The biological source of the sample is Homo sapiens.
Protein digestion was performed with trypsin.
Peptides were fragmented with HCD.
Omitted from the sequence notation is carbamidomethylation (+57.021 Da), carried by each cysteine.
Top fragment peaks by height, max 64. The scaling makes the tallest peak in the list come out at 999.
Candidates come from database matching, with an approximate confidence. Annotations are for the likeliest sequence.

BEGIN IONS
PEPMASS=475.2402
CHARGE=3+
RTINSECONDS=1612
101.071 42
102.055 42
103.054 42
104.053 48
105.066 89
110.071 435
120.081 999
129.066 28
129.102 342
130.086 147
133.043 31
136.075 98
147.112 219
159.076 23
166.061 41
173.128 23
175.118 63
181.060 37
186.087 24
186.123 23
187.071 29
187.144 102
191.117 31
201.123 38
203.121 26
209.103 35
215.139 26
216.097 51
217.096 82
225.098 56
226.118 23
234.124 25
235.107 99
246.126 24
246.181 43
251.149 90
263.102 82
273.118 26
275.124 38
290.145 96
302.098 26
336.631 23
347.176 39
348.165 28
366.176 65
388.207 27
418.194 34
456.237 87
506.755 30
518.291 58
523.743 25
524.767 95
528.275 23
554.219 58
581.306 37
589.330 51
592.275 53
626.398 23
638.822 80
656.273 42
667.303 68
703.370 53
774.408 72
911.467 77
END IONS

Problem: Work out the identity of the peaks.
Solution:
ion	m/z
int(AG-CO)	101.071
imm H	110.071
imm F	120.081
int(AG)	129.066
y1-H2O	129.102
y1-NH3	130.086
y1	147.112
int(GT)	159.076
int(AN)	186.087
int(HA)	209.103
int(TN)	216.097
a2	235.107
y2	246.181
int(LH)	251.149
b2	263.102
int(GTN)	273.118
int(HH)	275.124
int(DLH)	366.176
int(LHH)	388.207
b7^2+	418.194
y9^2+	456.237
y5	518.291
b10-H2O^2+	523.743
y10^2+	524.767
y11^2+	581.306
y6	589.330
y12^2+	638.822
y7	703.370
y8	774.408
y9	911.467

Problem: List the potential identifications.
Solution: FDLHHANAGTNVK (very high, 99%)

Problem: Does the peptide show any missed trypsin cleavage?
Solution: None were missed.

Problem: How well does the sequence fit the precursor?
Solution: We calculate m/z 475.2407, so the error is -1.2 ppm.

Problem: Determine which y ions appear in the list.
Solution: y1, y2, y5, y6, y7, y8, y9, y10, y11 and y12.